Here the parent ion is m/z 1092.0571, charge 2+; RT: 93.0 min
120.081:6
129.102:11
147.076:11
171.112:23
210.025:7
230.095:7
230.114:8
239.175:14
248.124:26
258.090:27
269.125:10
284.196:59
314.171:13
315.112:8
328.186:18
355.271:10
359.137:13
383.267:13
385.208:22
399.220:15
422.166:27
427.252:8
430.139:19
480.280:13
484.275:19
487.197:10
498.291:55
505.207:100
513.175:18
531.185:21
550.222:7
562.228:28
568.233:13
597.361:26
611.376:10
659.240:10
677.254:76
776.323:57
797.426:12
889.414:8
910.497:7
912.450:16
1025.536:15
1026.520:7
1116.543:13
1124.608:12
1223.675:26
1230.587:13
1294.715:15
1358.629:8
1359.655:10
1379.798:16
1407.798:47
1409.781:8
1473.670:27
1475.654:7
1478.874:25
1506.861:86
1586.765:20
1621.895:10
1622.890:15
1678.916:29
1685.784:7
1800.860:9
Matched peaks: 505.207 is y4 | 1506.861 is b14 | 677.254 is y6 | 284.196 is b3 | 776.323 is y7 | 498.291 is b5 | 1407.798 is b13 | 1678.916 is b16 | 562.228 is y5 | 1473.670 is y13 | 258.090 is int(PC[+57.0215]) | 248.124 is y2 | 597.361 is b6 | 1223.675 is b11 | 1478.874 is a14 | 171.112 is b2 | 385.208 is int(LVDG) | 1586.765 is y14 | 430.139 is int(DGPC[+57.0215]) | 328.186 is int(IVD) | 1379.798 is a13 | 1294.715 is b12 | 1622.890 is b15 isotope | 399.220 is int(AIVD) | 359.137 is int(PC[+57.0215]T) | 314.171 is int(VDV) | 480.280 is b5-H2O | 383.267 is b4 | 1116.543 is y10 | 1230.587 is y11 | 147.076 is y1 | 1621.895 is b15 | 659.240 is y6-H2O | 355.271 is a4 | 487.197 is y4-H2O | 1800.860 is y16 | 230.114 is y2-H2O | 427.252 is int(IVDV) | 889.414 is y8 | 315.112 is int(GPC[+57.0215]) | 230.095 is int(PC[+57.0215]-CO)
Likeliest peptide: VAIVDVIDQNRALVDGPC[+57.0215]TQ
Match confidence: very strong, 99%
Runners-up: none in contention
PTMs: carbamidomethylation on C18 | Molecular formula: C92H155N27O32S | Matched intensity: 79% | Protein's organism: Homo sapiens | Neutral mass: 2182.100 Da | Specificity: one end was not made by the enzyme

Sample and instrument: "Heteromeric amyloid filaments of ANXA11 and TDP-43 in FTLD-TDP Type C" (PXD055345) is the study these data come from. The sample analysed here came from Homo sapiens. Experimental condition: material: prefrontal cortex, sarkosyl-insoluble filament extract; clinical group: FTLD-TDP type C; extract: sarkosyl-insoluble, chymotrypsin digest; fraction: 4. The peptides come from proteins digested with chymotrypsin. The instrument in this experiment was Q Exactive Plus; ions were fragmented by HCD.